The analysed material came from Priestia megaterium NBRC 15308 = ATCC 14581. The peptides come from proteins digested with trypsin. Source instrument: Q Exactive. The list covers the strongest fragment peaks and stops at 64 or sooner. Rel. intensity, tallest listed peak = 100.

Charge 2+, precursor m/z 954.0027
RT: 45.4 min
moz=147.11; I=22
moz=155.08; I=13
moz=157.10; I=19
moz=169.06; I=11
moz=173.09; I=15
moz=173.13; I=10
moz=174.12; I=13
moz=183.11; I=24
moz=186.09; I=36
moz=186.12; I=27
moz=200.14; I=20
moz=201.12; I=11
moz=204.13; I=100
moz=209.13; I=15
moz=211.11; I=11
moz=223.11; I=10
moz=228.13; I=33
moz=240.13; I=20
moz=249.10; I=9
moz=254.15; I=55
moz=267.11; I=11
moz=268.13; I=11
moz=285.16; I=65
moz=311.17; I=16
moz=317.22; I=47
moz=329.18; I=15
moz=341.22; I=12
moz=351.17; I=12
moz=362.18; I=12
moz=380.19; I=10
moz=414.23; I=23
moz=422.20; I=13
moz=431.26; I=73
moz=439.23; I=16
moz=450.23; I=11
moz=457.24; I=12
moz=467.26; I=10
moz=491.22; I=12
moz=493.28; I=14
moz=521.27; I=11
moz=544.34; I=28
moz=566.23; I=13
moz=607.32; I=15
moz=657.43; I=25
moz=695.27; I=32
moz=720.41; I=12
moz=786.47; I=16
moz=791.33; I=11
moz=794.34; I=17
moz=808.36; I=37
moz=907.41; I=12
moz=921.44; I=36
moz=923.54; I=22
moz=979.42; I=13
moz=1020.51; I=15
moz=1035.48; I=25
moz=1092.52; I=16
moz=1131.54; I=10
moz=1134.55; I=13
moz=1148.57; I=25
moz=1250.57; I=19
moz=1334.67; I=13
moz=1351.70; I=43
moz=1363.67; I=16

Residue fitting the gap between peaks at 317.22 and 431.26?
The match is asparagine (N): gap 114.04, residue mass 114.04.

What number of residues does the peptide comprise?
The peptide is 18 residues long.

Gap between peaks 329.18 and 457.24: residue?
The observed gap, 128.06, agrees with the residue mass of glutamine (Q), 128.06.

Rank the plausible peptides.
ATVGQVGNEQHELINIGK
Posterior probability: 0.99

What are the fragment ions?
147.11 y_1; 155.08 b_2-H2O; 157.10 internal VG; 173.09 b_2; 173.13 internal TV-CO; 183.11 internal TV-H2O; 186.09 internal GQ; 186.12 y_2-H2O; 200.14 internal QV-CO; 201.12 internal TV; 204.13 y_2; 228.13 internal QV; 249.10 internal HE-H2O; 254.15 b_3-H2O; 267.11 internal HE; 285.16 internal VGQ; 311.17 b_4-H2O; 317.22 y_3; 329.18 b_4; 341.22 internal LIN; 362.18 internal HEL-H2O; 380.19 internal HEL; 414.23 y_4-NH3; 431.26 y_4; 439.23 b_5-H2O; 457.24 b_5; 493.28 internal HELI; 544.34 y_5; 657.43 y_6; 786.47 y_7; 923.54 y_8; 1250.57 b_12; 1334.67 y_12-NH3; 1351.70 y_12; 1363.67 b_13

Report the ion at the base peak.
m/z 204.13 corresponds to y_2, i.e. the last 2 residues (GK), charge 1+.

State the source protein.
Large ribosomal subunit protein uL2 (rplB, A0A0B6AN09), residues 190 to 207.

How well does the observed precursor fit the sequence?
Theory gives m/z 954.0027; the error is then 0.0 ppm.